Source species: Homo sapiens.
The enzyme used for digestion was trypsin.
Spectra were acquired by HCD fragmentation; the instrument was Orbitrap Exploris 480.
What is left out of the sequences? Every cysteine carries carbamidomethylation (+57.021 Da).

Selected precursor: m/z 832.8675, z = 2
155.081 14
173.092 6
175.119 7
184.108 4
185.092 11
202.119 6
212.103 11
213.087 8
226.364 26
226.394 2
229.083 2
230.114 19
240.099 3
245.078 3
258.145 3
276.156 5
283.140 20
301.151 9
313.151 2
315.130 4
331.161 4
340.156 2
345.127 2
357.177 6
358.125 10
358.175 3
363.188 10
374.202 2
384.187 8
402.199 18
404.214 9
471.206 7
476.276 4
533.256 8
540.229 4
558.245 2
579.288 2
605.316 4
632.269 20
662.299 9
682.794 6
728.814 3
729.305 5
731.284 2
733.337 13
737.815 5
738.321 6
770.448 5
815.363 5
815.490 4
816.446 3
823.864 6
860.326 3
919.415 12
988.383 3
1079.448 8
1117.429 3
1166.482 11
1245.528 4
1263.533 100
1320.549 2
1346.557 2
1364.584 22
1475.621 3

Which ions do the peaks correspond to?
1263.53: y11
1364.58: y12
632.27: y11++
283.14: b3-H2O
230.11: TQ internal
402.20: b4
155.08: b2-H2O
733.34: y7
919.42: y8
1166.48: y10
212.10: TQ-H2O internal
185.09: PS internal
301.15: b3
404.21: y4
662.30: y6
384.19: b4-H2O
533.26: y5
1079.45: y9
173.09: b2
823.86: parent-H2O++
682.79: y12++
202.12: TQ-CO internal
738.32: y13-H2O++ 13C
737.82: y13-H2O++
276.16: y2
1245.53: y11-H2O
540.23: y9++
331.16: TQT internal
258.15: y2-H2O
1475.62: y13-NH3
374.20: a4
313.15: TQT-H2O internal
731.28: PSCWAE internal

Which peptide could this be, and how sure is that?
{"ATQTPSCWAEEGAEK": "near certain"}

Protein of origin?
Glucocorticoid-induced transcript 1 protein (GLCCI1, Q86VQ1), residues 201 to 215.

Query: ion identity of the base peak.
At m/z 1263.533 the ion is y11, which denotes the last 11 residues (PSCWAEEGAEK), charge 1+.

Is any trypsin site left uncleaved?
The peptide contains none.